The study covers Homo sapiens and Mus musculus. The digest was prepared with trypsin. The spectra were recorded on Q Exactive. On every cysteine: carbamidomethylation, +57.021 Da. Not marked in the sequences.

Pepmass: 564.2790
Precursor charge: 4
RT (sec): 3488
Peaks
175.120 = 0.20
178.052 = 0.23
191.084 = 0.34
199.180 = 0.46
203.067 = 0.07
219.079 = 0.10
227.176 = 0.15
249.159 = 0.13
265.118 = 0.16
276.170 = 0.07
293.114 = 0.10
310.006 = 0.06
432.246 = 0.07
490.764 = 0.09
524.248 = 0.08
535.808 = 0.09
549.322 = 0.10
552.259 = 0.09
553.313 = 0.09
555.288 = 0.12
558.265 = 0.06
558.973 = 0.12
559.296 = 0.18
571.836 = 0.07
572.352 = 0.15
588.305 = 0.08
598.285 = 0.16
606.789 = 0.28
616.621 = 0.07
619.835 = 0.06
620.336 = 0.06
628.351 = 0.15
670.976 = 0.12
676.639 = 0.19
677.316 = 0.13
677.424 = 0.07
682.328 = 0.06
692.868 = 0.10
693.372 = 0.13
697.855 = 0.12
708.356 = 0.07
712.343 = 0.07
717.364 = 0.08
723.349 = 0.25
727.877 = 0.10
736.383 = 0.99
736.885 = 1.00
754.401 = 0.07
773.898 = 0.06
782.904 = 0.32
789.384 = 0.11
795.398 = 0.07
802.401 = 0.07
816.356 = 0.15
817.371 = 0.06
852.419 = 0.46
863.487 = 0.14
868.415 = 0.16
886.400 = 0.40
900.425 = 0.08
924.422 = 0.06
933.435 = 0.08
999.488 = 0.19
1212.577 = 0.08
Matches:
1. ILYEGTHLDPERKHNGSSSN, very likely
PTMs: none; Precursor mass error: +4.2 ppm; Share of listed intensity explained: 18%; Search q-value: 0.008; Protein match: Cytochrome c oxidase assembly protein COX20, mitochondrial (COX20, Q5RI15); Measured neutral mass: 2253.087 Da; Residues whose order the peaks leave open: Y3-E4, G5-T6, H7-D9, E11-N20
Annotation: [(199.180, "a2"), (203.067, "y2-NH3"), (227.176, "b2"), (558.265, "y10^2"), (598.285, "y11-NH3^2"), (606.789, "y11^2"), (676.639, "y18^3"), (712.343, "y13-NH3^2"), (789.384, "y14^2"), (868.415, "y16^2"), (924.422, "y17-NH3^2"), (1212.577, "y11")]